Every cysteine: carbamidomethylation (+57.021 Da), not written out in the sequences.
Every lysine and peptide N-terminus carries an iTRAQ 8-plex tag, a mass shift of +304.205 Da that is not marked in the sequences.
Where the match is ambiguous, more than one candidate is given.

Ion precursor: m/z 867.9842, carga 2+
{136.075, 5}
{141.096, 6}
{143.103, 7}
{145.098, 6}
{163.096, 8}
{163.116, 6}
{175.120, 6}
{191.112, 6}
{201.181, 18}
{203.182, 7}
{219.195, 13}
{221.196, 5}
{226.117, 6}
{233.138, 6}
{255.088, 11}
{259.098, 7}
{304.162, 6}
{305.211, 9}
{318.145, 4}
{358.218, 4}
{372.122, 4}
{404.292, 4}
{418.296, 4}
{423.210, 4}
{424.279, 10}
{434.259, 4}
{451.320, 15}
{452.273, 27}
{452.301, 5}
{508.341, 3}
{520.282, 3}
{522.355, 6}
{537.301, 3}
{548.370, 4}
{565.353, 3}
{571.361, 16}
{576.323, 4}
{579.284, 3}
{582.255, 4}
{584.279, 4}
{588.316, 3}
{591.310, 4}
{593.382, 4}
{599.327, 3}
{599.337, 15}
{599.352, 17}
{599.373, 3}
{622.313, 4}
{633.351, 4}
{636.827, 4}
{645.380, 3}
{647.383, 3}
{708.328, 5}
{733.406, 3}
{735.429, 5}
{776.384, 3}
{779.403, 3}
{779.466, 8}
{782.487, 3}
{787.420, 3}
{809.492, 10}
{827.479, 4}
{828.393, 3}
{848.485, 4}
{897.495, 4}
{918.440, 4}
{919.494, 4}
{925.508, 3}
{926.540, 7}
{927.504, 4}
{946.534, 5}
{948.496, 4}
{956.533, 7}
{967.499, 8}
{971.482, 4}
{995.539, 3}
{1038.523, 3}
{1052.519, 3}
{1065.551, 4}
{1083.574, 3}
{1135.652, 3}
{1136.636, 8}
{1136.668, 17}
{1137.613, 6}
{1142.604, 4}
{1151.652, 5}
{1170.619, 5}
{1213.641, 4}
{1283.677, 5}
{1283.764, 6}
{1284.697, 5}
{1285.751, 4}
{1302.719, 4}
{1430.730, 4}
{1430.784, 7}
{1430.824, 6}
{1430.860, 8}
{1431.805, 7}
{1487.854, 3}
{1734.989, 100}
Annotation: 305.211 (intact tag), 358.218 (internal FPI), 424.279 (a(1)), 451.320 (y(1)), 452.273 (b(1)), 522.355 (y(2)), 571.361 (a(2)), 593.382 (y(3)), 599.352 (b(2)), 633.351 (y(9)-H2O++), 779.466 (y(5)), 809.492 (b(4)), 926.540 (y(6)), 956.533 (b(5)), 995.539 (b(6)-H2O), 1136.668 (y(8)), 1142.604 (b(7)), 1213.641 (b(8)), 1283.764 (y(9)), 1284.697 (b(9)), 1734.989 (prec)
Plausible peptides: {"FFPIFGEAAK": 0.99}
Mods: only the fixed ones; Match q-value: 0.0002; Precursor neutral mass: 1733.954 Da

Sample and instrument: organism=Arachis hypogaea. Sample details: run type: fraction series; material: shell; extract: high-pH reversed-phase peptide fraction; itraq channels: mixed treatment conditions. The sample was digested using trypsin. MS instrument: TripleTOF 5600.